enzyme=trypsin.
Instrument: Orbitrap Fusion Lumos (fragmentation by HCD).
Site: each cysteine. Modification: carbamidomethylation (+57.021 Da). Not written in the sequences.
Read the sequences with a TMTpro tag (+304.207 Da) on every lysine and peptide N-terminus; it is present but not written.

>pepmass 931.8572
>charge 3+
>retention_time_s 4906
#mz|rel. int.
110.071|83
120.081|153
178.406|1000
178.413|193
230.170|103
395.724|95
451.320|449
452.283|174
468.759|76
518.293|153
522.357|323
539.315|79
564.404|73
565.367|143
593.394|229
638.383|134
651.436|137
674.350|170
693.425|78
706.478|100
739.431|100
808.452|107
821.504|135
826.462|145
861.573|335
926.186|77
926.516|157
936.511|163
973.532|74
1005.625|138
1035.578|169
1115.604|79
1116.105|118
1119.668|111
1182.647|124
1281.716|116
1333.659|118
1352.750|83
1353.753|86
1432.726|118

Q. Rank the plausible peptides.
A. FIQENVFVAANHNGSPLSIK
Chance of being right: 99%

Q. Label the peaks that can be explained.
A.
451.320 → y1+ +K
564.404 → y2+ +I
651.436 → y3+ +S
861.573 → y5+ +PL
1005.625 → y7+ +GS
1119.668 → y8+ +N
452.283 → b1+ +F
565.367 → b2+ +I
693.425 → b3+ +Q
936.511 → b5+ +EN
1035.578 → b6+ +V
1182.647 → b7+ +F
1281.716 → b8+ +V
1352.750 → b9+ +A
1353.753 → y10-NH3+
926.186 → precursor-NH3+++
110.071 → imm H
120.081 → imm F
926.516 → precursor-NH3+++ iso1

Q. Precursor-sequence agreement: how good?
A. The m/z calculates to 931.8563, so the error is +1.0 ppm.